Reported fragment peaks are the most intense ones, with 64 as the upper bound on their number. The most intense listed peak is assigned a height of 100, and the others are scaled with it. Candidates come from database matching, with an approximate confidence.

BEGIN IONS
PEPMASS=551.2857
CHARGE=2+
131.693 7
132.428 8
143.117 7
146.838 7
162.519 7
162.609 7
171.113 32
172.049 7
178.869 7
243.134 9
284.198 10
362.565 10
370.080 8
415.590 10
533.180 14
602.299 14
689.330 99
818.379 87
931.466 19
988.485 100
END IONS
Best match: IGLESQNNAR
Confidence in the match: 99%
Close rivals: none
Mods: none | Formula: C44H76N16O17 | Theoretical neutral mass: 1100.5574 Da | Precursor mass error: -0.5 ppm | Intensity explained: 81% | Source protein: Histone-lysine N-methyltransferase EHMT1 isoform X1 (LOC113494615, A0A7E5VKM2) | Residues: 168-177 | Organism: Trichoplusia ni | Observed mass: 1100.557 Da
Assignments:
  602.299 y5
  689.330 y6
  818.379 y7
  931.466 y8
  988.485 y9
  171.113 b2
  284.198 b3
  143.117 a2
  243.134 internal LE

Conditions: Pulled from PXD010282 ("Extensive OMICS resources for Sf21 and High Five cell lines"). Species listed for the study: Spodoptera frugiperda and Trichoplusia ni. Sample details: strain: High Five; material: cells; extract: tryptic peptides, high pH reversed-phase prefractionated; method: MaxQuant Andromeda peak list, HCD FTMS. The digestion used trypsin. Fragment peaks have been charge-reduced to 1+ wherever their charge could be determined.